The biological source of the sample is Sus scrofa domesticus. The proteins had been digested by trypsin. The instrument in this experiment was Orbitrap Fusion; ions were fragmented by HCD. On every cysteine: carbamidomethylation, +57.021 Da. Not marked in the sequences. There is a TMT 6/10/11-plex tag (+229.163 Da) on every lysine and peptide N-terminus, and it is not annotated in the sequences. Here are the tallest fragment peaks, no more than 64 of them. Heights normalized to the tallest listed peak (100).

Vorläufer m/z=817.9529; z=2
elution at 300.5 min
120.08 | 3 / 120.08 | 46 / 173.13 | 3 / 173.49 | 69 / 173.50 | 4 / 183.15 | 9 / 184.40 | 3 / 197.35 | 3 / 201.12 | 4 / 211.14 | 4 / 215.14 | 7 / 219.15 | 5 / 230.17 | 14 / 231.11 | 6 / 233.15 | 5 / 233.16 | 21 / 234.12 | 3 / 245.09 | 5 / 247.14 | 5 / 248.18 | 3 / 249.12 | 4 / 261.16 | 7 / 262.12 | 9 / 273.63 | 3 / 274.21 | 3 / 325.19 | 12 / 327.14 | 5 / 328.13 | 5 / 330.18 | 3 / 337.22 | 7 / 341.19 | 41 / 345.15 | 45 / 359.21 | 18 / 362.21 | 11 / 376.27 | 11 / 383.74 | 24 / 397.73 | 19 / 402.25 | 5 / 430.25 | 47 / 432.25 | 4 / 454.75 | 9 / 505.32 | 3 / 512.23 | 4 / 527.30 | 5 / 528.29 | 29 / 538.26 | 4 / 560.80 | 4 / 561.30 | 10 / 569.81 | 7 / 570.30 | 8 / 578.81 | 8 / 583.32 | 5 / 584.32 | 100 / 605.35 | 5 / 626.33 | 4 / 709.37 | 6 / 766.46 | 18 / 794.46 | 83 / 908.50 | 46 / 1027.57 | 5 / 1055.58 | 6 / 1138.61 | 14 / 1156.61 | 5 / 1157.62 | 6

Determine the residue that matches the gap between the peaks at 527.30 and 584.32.
The residue mass of glycine (G) is 57.02, which matches the gap of 57.02.

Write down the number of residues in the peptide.
13 amino acid residues.

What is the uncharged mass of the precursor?
The value is 1633.891 Da, the product of (m/z − 1.00728) and 2.

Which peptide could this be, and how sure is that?
EAPGPINFTVFLT
Probability: 99%
Other contenders: nothing close

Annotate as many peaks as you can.
584.32 b4
794.46 b6
430.25 b2
120.08 imm(F)
908.50 b7
233.16 internal-FL-CO
766.46 a6
359.21 b1
1138.61 b9-H2O
230.17 whole tag
325.19 internal-PIN
362.21 y3-H2O
183.15 internal-PI-CO
262.12 internal-NF
215.14 y2-H2O
261.16 internal-FL
231.11 internal-FT-H2O
1157.62 b9 13C
247.14 internal-VF
1156.61 b9
219.15 internal-VF-CO
527.30 b3
233.15 y2
402.25 a2
201.12 internal-TV
626.33 internal-PGPINF
211.14 internal-PI
249.12 internal-FT
173.13 internal-TV-CO
234.12 internal-NF-CO

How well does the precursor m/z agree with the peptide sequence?
The error is -0.4 ppm, given a calculated m/z of 817.9532.

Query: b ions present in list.
b1, b2, b3, b4, b6, b7 and b9.